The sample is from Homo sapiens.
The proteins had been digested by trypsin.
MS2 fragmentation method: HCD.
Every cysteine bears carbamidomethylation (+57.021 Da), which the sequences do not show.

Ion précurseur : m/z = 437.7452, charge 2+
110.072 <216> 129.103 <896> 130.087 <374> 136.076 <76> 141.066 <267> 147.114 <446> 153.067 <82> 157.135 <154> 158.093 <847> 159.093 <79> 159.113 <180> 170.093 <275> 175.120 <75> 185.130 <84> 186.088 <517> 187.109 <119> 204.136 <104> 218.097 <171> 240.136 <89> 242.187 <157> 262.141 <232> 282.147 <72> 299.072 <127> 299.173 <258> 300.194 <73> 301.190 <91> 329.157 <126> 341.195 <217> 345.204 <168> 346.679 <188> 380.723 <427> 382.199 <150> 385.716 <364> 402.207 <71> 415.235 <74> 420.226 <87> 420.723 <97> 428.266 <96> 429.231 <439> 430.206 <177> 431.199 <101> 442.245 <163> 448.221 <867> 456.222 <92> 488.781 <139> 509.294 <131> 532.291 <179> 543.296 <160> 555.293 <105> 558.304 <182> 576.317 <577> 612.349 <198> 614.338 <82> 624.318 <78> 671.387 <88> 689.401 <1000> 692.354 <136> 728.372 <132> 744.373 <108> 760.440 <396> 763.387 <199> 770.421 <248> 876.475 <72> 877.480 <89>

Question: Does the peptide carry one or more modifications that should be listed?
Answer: No, there is none to report.

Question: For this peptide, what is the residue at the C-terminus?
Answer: Lysine (K)

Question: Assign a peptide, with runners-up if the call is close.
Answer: NALKWDK
ID confidence: confident, 99%

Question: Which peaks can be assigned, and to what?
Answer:
147.11 → y1+
262.14 → y2+
448.22 → y3+
576.32 → y4+
689.40 → y5+
345.20 → y5++
760.44 → y6+
380.72 → y6++
186.09 → b2+
299.17 → b3+
728.37 → b6+
129.10 → y1-H2O+
130.09 → y1-NH3+
430.21 → y3-H2O+
431.20 → y3-NH3+
558.30 → y4-H2O+
671.39 → y5-H2O+
282.15 → b3-NH3+
158.09 → a2+
429.23 → parent-NH3++
157.14 → internal-AL-CO
185.13 → internal-AL
242.19 → internal-LK
428.27 → internal-LKW
543.30 → internal-LKWD
159.09 → immonium W

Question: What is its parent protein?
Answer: N-alpha-acetyltransferase 15, NatA auxiliary subunit (NAA15, Q9BXJ9), residues 105 to 111.